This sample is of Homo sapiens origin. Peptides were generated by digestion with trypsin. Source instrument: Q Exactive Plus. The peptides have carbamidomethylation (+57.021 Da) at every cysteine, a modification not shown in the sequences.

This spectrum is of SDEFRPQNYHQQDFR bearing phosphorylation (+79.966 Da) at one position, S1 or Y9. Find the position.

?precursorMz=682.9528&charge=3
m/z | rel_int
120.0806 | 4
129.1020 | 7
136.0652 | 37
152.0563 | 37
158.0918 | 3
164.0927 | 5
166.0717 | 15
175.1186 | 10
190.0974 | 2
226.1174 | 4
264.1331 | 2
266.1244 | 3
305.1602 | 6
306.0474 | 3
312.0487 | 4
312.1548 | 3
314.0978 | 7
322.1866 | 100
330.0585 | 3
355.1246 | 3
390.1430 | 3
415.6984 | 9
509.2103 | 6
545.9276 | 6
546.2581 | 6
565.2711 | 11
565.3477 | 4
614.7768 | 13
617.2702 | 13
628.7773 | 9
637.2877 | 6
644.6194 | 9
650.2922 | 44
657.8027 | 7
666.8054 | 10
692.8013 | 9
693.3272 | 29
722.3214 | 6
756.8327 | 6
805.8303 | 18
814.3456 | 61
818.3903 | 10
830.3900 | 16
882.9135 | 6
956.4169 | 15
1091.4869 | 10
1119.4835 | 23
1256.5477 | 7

The modification is placed on S1, which gives S[Phospho]DEFRPQNYHQQDFR. y10++ at 666.8054, y12++ at 818.3903 and y13++ at 882.9135: consistent with S1, not with Y9.

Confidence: almost certain, 99%
Fragment annotation:
322.1866 → y2
814.3456 → b13-H3PO4++
650.2922 → precursor-H3PO4+++
693.3272 → y5
1119.4835 → b9-H3PO4
830.3900 → y6
956.4169 → b8-H3PO4
617.2702 → b5-H3PO4
565.2711 → y4
818.3903 → y12++
666.8054 → y10++
175.1186 → y1
692.8013 → b11-H3PO4++
628.7773 → b10-H3PO4++
415.6984 → y6++
314.0978 → b3-H3PO4
657.8027 → y10-H2O++
1256.5477 → b10-H3PO4
546.2581 → y12+++ iso1
756.8327 → b12-H3PO4++
509.2103 → internal HQQD
545.9276 → y12+++
882.9135 → y13++
305.1602 → y2-NH3
120.0806 → imm F
226.1174 → internal PQ
158.0918 → y1-NH3
266.1244 → internal HQ